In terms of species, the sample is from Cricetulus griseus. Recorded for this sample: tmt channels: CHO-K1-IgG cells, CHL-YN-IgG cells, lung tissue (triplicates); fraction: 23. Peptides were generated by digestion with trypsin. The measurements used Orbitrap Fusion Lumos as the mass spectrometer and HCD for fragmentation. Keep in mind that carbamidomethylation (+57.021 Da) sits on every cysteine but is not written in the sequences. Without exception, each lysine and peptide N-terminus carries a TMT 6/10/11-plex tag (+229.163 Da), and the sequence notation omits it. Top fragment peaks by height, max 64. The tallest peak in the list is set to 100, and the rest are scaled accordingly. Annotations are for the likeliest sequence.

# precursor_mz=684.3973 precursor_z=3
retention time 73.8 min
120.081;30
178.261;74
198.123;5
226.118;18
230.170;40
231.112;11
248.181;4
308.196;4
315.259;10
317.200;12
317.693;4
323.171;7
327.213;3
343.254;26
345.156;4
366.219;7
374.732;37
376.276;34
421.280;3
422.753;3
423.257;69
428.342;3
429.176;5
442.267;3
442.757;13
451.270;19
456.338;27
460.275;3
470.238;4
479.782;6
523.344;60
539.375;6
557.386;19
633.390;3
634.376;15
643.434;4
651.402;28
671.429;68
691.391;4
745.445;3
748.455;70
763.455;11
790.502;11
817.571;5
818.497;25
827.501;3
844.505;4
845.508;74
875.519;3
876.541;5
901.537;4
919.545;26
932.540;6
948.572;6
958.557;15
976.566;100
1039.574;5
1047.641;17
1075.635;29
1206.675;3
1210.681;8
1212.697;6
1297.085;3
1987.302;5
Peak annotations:
376.276: y1 +K
523.344: y2 +F
651.402: y3 +Q
748.455: y4 +P
374.732: y4^2
845.508: y5 +P
423.257: y5^2
343.254: b1 +I
456.338: b2 +L
557.386: b3 +T
671.429: b4 +N
818.497: b5 +F
919.545: b6 +T
976.566: b7 +G
1075.635: b8 +V
1206.675: b9 +M
633.390: y3-18
634.376: y3-17
317.693: y3-17^2
366.219: y4-17^2
539.375: b3-18
901.537: b6-18
958.557: b7-18
315.259: a1
428.342: a2
643.434: a4
790.502: a5
948.572: a7
1047.641: a8
198.123: int. PQ-28
226.118: int. PQ
323.171: int. PPQ
470.238: int. PPQF
120.081: immonium F
230.170: cleaved tag
Candidates: {"ILTNFTGVMPPQFK": 0.99}
Modified residues: only the fixed ones | Molecular formula: C91[13C]8H157N19[15N]2O23S | Monoisotopic mass: 2050.1691 Da | Precursor mass error: +0.5 ppm | Share of listed intensity explained: 79% | Backbone bonds with an ion: 13 of 13 | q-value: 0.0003 | Residues whose order the peaks leave open: none